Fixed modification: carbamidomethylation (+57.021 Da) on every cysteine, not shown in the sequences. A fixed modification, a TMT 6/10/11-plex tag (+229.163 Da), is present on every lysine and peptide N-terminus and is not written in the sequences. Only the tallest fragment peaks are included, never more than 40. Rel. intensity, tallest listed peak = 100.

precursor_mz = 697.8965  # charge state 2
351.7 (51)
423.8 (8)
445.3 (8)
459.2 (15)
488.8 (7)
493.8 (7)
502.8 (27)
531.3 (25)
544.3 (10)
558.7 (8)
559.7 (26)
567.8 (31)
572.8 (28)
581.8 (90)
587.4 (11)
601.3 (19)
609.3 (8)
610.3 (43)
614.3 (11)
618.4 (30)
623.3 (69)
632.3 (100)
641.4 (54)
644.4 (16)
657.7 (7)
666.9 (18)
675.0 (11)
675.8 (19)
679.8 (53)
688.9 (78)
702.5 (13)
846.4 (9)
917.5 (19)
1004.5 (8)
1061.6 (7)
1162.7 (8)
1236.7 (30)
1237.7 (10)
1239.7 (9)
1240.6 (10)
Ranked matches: {"KDGSASGTTL": "99%"}
PTMs: only the fixed ones
Molecular formula: C53[13C]8H105N13[15N]2O21
Calculated monoisotopic mass: 1393.7819 Da
Share of listed intensity explained: 41%
Bonds covered: 8 of 9
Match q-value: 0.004
Measured neutral mass: 1393.778 Da
Assigned peaks:
* 632.3 = b9^2
* 581.8 = b8^2
* 688.9 = precursor-H2O^2
* 502.8 = b6^2
* 531.3 = y6-H2O or b7^2
* 917.5 = b5
* 459.2 = b5^2
* 702.5 = b2
* 587.4 = b1
* 846.4 = b4
* 1004.5 = b6
* 1162.7 = b8
* 493.8 = b6-H2O^2
* 1061.6 = b7

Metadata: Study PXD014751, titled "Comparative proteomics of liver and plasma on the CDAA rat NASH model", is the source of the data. Taxon: Rattus norvegicus. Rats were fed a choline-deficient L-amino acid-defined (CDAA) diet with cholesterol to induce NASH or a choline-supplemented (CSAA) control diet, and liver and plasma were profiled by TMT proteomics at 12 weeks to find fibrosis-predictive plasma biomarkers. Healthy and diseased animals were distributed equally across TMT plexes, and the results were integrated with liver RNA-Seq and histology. Digestion protease: trypsin. The instrument in this experiment was Orbitrap Fusion Lumos; ions were fragmented by CID. Fragment m/z values are accurate only to about 0.5.